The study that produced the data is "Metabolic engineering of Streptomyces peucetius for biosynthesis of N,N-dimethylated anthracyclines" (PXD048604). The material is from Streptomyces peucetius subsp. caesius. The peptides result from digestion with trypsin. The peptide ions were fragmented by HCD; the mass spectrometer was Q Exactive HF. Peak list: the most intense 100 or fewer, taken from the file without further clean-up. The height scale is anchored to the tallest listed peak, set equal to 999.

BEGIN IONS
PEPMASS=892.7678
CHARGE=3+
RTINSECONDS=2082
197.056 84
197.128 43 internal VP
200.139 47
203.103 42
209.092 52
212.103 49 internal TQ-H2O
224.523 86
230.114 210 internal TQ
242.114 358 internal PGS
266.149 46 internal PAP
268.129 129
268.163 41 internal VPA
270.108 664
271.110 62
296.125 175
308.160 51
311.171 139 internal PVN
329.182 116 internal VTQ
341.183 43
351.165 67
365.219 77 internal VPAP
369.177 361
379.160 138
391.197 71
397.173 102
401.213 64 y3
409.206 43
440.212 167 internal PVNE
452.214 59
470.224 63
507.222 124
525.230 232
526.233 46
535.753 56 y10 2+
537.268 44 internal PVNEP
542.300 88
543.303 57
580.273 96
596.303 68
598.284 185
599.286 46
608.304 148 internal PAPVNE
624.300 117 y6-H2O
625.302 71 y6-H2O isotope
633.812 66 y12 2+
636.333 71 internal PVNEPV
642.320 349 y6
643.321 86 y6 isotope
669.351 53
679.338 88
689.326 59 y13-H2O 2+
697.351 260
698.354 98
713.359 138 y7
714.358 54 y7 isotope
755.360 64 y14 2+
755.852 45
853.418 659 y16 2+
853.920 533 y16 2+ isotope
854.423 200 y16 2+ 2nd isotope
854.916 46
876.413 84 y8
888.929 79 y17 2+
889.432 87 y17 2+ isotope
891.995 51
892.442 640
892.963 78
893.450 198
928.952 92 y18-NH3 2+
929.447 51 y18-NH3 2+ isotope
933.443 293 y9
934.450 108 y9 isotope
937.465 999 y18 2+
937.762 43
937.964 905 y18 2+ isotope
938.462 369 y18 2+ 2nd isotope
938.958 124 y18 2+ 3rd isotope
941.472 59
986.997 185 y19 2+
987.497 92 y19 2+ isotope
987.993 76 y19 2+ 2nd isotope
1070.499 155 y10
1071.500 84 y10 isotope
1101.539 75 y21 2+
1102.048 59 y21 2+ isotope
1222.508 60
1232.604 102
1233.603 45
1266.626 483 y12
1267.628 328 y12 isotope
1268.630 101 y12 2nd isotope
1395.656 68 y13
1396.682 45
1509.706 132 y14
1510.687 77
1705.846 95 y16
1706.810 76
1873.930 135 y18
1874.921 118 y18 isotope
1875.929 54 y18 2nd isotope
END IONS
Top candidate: (ac)-M(ox)DAVTQVPAPVNEPVHGYAPGSPER (confidence 0.99)
Modifications: acetylation on the N-terminus and oxidation on M1
Chemical formula: C116H178N32O39S
Calculated monoisotopic mass: 2675.2650 Da
Bonds covered: 14 of 24
From protein: L-glutamate gamma-semialdehyde dehydrogenase (pruA, A0ABY6IC57)
Protein's organism: Streptomyces peucetius
Precursor neutral mass: 2675.282 Da
Order not fixed by the main ion series: M1-V4, T5-Q6, P10-V11, P14-V15, P20-S22, P23-R25